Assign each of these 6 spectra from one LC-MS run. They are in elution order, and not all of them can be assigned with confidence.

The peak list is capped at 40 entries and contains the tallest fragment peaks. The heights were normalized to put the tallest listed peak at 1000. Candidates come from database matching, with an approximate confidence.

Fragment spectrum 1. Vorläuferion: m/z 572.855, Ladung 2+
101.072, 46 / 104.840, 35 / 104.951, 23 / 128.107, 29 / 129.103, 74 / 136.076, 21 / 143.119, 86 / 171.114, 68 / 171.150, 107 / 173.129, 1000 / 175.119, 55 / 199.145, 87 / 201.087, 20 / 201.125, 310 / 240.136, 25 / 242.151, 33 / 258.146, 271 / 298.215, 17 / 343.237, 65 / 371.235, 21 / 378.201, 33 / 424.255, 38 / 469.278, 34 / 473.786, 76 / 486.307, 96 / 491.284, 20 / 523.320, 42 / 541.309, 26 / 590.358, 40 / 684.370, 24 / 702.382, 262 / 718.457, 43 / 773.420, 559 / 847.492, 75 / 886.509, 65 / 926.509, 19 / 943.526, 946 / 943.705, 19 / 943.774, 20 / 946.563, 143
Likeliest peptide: VVVEKVLSSGK (prob. 90%)
Modifications: none
Formula: C51H93N13O16
Theoretical neutral mass: 1143.6863 Da
Intensity explained: 16%
Matched peaks: 946.563 (y(9)+), 171.150 (a(2)+), 199.145 (b(2)+), 473.786 (y(9)++), 847.492 (y(8)+), 129.103 (y(1)-H2O+), 718.457 (y(7)+), 523.320 (y(10)++), 590.358 (y(6)+), 424.255 (y(8)++), 378.201 (y(4)+), 491.284 (y(5)+), 298.215 (b(3)+)

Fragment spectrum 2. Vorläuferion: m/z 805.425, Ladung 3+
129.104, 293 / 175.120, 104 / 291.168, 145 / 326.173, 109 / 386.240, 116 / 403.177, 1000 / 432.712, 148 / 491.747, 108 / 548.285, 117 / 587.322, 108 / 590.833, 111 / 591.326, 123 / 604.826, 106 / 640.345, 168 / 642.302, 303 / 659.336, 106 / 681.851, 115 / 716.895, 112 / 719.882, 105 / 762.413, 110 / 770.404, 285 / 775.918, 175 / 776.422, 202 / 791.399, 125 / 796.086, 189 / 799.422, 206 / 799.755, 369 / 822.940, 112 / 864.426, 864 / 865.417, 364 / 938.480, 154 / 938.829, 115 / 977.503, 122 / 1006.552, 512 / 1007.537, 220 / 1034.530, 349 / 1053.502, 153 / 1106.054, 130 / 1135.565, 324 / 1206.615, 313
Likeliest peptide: none found

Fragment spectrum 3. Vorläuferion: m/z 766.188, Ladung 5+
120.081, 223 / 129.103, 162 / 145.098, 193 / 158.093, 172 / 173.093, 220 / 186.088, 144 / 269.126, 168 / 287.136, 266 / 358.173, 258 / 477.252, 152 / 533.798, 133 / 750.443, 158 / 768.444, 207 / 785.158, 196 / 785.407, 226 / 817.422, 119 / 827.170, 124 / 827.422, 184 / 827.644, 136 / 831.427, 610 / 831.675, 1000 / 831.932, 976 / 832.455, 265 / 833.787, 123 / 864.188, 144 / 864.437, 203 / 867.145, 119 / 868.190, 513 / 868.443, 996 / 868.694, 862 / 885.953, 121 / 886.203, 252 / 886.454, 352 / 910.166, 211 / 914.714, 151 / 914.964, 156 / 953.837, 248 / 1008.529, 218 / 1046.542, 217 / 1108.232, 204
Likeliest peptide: ATNAFGENYMETHNDVLEKYGK(me)YGLAKPTPANLR (prob. 15%); or ATNAFGENYMETHNDVLEKYGKYGLAK(me)PTPANLR (prob. 15%)
The site of the modification is ambiguous.
Matched peaks (first sequence): 287.136 (b(3)+), 358.173 (b(4)+), 953.837 (y(25)+++), 120.081 (imm(F)), 173.093 (b(2)+), 910.166 (y(24)+++), 768.444 (y(7)+), 1108.232 (y(29)+++), 145.098 (a(2)+), 158.093 (y(1)-NH3+), 269.126 (b(3)-H2O+), 750.443 (y(14)++), 867.145 (y(23)+++)

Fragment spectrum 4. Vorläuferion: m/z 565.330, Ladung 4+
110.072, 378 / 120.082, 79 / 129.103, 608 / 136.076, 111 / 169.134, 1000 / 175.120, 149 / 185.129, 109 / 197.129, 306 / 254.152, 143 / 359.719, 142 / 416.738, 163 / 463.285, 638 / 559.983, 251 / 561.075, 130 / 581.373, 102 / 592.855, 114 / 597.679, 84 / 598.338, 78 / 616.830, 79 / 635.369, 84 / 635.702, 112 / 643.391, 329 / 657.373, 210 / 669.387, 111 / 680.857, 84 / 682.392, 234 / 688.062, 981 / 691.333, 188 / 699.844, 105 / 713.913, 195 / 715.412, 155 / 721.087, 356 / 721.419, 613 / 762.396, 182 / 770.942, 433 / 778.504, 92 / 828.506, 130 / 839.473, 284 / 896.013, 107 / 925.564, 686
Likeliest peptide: PVGTLLHNIEMKPGKGAQLVR (prob. 99%)
Modifications: none
Formula: C100H172N30O27S
Theoretical neutral mass: 2257.2729 Da
Intensity explained: 79%
Matched peaks: 169.134 (a(2)+), 688.062 (y(19)+++), 925.564 (y(9)+), 463.285 (y(9)++), 721.419 (y(20)+++ isotope), 770.942 (y(14)++), 110.072 (imm(H)), 721.087 (y(20)+++), 643.391 (y(6)+), 197.129 (b(2)+), 839.473 (y(15)++), 559.983 (y(15)+++), 657.373 (y(12)++), 713.913 (y(13)++), 416.738 (b(8)++), 175.120 (y(1)+), 254.152 (b(3)+), 359.719 (b(7)++), 828.506 (y(8)+), 561.075 (prec-NH3++++), 592.855 (y(11)++), 635.702 (y(17)+++ isotope), 896.013 (y(16)++), 581.373 (b(6)+), 597.679 (y(16)+++), 635.369 (y(17)+++)

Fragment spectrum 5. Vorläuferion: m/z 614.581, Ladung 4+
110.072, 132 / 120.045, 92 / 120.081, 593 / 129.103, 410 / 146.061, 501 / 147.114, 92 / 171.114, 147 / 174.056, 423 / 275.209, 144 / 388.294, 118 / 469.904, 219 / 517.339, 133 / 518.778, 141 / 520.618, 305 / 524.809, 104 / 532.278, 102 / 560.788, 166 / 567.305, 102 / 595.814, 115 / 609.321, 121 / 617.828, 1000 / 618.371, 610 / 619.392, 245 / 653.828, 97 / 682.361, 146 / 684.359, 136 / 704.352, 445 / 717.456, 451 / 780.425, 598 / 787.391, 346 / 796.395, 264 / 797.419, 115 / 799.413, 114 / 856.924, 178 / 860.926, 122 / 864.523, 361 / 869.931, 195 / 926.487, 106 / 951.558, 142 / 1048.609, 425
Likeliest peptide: TPKLDELEHGPW(kyn)PSFVTEIKK (prob. 90%)
Modifications: oxidation to kynurenine on W12
Formula: C113H175N27O34
Theoretical neutral mass: 2454.2795 Da
Intensity explained: 59%
Matched peaks: 780.425 (b(7)-NH3+), 120.081 (imm(F)), 717.456 (y(6)+), 704.352 (b(12)++), 1048.609 (y(9)+), 129.103 (y(1)-H2O+), 864.523 (y(7)+), 787.391 (b(14)-H2O++), 796.395 (b(14)++), 469.904 (b(12)+++), 869.931 (b(15)++), 560.788 (b(10)++), 171.114 (a(2)+), 275.209 (y(2)+), 951.558 (y(8)+), 684.359 (b(6)+), 517.339 (y(4)+), 110.072 (imm(H)), 860.926 (b(15)-H2O++), 609.321 (b(11)++), 388.294 (y(3)+), 926.487 (b(8)+), 524.809 (y(9)++), 532.278 (b(9)++), 147.114 (y(1)+)

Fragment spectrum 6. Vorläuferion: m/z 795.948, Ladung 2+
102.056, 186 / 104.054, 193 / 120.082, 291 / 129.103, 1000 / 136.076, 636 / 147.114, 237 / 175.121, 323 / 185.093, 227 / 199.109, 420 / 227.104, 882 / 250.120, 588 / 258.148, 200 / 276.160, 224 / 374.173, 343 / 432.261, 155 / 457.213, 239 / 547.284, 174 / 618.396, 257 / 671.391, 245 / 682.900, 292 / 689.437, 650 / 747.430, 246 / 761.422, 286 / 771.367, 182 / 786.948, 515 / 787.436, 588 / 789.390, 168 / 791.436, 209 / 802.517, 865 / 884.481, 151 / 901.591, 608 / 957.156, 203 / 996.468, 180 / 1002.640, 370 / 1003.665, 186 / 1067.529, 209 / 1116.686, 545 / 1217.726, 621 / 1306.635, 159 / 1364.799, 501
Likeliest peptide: PEFTNTVLATKLTR (prob. 99%)
Modifications: none
Formula: C71H119N19O22
Theoretical neutral mass: 1589.8777 Da
Intensity explained: 62%
Matched peaks: 227.104 (b(2)+), 802.517 (y(7)+), 689.437 (y(6)+), 1217.726 (y(11)+), 901.591 (y(8)+), 787.436 (prec-NH3++), 1116.686 (y(10)+), 786.948 (prec-H2O++), 1364.799 (y(12)+), 199.109 (a(2)+), 1002.640 (y(9)+), 374.173 (b(3)+), 175.121 (y(1)+), 682.900 (y(12)++), 120.082 (imm(F)), 618.396 (y(5)+), 747.430 (y(13)++), 457.213 (b(4)-H2O+), 102.056 (imm(E)), 771.367 (b(7)-H2O+), 789.390 (b(7)+)

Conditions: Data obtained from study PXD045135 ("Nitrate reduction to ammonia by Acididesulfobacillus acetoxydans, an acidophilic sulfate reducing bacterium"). In terms of species, the sample is from Acididesulfobacillus acetoxydans. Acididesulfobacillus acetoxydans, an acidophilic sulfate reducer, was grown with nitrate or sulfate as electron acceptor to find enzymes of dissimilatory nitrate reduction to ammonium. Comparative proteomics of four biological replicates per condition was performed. Conditions of this sample: strain: DSM 29876; material: cells; medium: anoxic basal medium with glycerol and yeast extract; time: mid-exponential phase; treatment: sulfate as electron acceptor (20 mM sulfate). Cleaved with trypsin. Setup: Orbitrap Exploris 480, HCD.